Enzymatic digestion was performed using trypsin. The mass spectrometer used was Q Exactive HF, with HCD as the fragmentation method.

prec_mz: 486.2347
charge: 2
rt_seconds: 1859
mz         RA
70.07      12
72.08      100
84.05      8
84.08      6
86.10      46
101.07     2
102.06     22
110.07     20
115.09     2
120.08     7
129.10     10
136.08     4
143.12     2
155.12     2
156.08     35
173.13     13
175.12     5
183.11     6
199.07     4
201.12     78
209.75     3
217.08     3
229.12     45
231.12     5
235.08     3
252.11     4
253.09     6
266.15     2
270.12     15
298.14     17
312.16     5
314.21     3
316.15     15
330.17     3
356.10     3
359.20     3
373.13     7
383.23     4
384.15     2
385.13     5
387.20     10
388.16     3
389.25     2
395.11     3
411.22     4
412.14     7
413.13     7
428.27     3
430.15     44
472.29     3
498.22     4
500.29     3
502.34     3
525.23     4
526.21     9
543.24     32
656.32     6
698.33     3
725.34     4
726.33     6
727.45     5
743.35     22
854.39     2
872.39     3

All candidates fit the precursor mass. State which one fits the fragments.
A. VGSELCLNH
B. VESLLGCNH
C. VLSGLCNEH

VESLLGCNH, candidate B. Matches among the b and y ions: 3 for A, 10 for B and 2 for C.

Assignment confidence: confident
Identified fragments:
- 72.08: imm. V
- 84.05: imm. E-H2O
- 86.10: imm. L/I
- 102.06: imm. E
- 110.07: imm. H
- 156.08: y1
- 199.07: int(ES-H2O)
- 201.12: a2
- 217.08: int(ES)
- 229.12: b2
- 252.11: y2-H2O
- 253.09: y2-NH3
- 270.12: y2
- 298.14: b3-H2O
- 312.16: int(ESL-H2O)
- 314.21: int(SLL)
- 316.15: b3
- 330.17: int(ESL)
- 356.10: y3-NH3
- 373.13: y3
- 411.22: b4-H2O
- 412.14: y4-H2O
- 413.13: y4-NH3
- 430.15: y4
- 526.21: y5-NH3
- 543.24: y5
- 656.32: y6
- 725.34: y7-H2O
- 726.33: y7-NH3
- 743.35: y7
- 854.39: y8-H2O
- 872.39: y8